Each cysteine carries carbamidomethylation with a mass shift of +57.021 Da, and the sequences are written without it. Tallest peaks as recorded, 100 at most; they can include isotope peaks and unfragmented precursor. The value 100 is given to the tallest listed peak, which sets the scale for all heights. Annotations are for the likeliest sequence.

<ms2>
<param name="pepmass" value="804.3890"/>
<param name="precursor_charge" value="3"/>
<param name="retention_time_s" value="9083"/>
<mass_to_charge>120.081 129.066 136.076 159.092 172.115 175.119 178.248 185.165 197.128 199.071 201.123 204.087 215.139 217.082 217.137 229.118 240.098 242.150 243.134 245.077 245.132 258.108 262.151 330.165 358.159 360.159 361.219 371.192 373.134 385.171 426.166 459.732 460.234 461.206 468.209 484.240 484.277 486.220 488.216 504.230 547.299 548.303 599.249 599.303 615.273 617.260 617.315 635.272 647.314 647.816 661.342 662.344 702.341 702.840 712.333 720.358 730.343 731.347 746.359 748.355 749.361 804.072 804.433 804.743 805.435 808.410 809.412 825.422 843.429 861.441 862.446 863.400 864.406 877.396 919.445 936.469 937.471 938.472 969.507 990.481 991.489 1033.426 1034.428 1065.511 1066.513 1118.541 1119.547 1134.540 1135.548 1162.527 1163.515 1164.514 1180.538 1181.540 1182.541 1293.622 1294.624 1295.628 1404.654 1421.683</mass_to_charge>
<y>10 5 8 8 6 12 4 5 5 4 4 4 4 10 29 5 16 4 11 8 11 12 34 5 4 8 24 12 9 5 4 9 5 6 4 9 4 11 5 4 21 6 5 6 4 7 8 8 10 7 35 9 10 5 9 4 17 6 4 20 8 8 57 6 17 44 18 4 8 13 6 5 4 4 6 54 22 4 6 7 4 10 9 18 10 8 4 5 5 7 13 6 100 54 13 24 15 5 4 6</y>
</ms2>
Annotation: [(175.119, "y1 +R"), (262.151, "y2 +S"), (361.219, "y3 +V"), (547.299, "y4 +W"), (661.342, "y5 +N"), (808.410, "y6 +F"), (936.469, "y7 +Q"), (1065.511, "y8 +E"), (1180.538, "y9 +N[Deamidated]"), (1293.622, "y10 +L"), (647.314, "y10(2+)"), (1421.683, "y11 +Q"), (245.132, "b2 +ML"), (360.159, "b3 +N[Deamidated]"), (461.206, "b4 +T"), (635.272, "b6 +SS"), (748.355, "b7 +L"), (861.441, "b8 +L"), (990.481, "b9 +E"), (1118.541, "b10 +Q"), (919.445, "y7-17"), (459.732, "y7-18(2+)"), (1162.527, "y9-18"), (1163.515, "y9-17"), (1404.654, "y11-17"), (702.341, "y11-18(2+)"), (617.260, "b6-18"), (730.343, "b7-18"), (843.429, "b8-18"), (217.137, "a2"), (720.358, "a7"), (199.071, "int. N[Deamidated]T-18"), (201.123, "int. SL"), (215.139, "int. LE-28"), (217.082, "int. N[Deamidated]T"), (229.118, "int. LN[Deamidated]"), (240.098, "int. EQ-18"), (242.150, "int. QL"), (243.134, "int. LE"), (245.077, "int. N[Deamidated]E"), (258.108, "int. EQ"), (330.165, "int. LN[Deamidated]T"), (358.159, "int. LN[Deamidated]E"), (371.192, "int. LEQ"), (373.134, "int. N[Deamidated]EQ"), (484.277, "int. LLEQ"), (486.220, "int. EQLN[Deamidated]"), (120.081, "F immonium"), (159.092, "W immonium"), (460.234, "y7-18(2+) iso1"), (548.303, "y4 iso1"), (647.816, "y10(2+) iso1"), (662.344, "y5 iso1"), (702.840, "y11-18(2+) iso1"), (731.347, "b7-18 iso1"), (749.361, "b7 iso1"), (809.412, "y6 iso1"), (862.446, "b8 iso1"), (937.471, "y7 iso1"), (938.472, "y7 iso2"), (991.489, "b9 iso1"), (1066.513, "y8 iso1"), (1119.547, "b10 iso1"), (1164.514, "y9-17 iso1"), (1181.540, "y9 iso1"), (1182.541, "y9 iso2"), (1294.624, "y10 iso1"), (1295.628, "y10 iso2")]
Candidate: MLN[Deamidated]TSSLLEQLN[Deamidated]EQFNWVSR
Confidence in the match: secure
Close rivals: none found
Molecular formula: C105H163N27O36S; Monoisotopic mass: 2410.1475 Da; Bonds covered: 17 of 19; Protein match: Clusterin (CLU, P10909); Organism: Homo sapiens

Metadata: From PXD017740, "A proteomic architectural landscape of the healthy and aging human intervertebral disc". The biological material was derived from Homo sapiens. The sample: material: intervertebral disc; extract: 4M guanidine hydrochloride extract, tryptic peptides; fraction: high pH reversed-phase fraction 2. Protein digestion was performed with trypsin. Fragmentation by HCD; spectra measured on Orbitrap Fusion Lumos.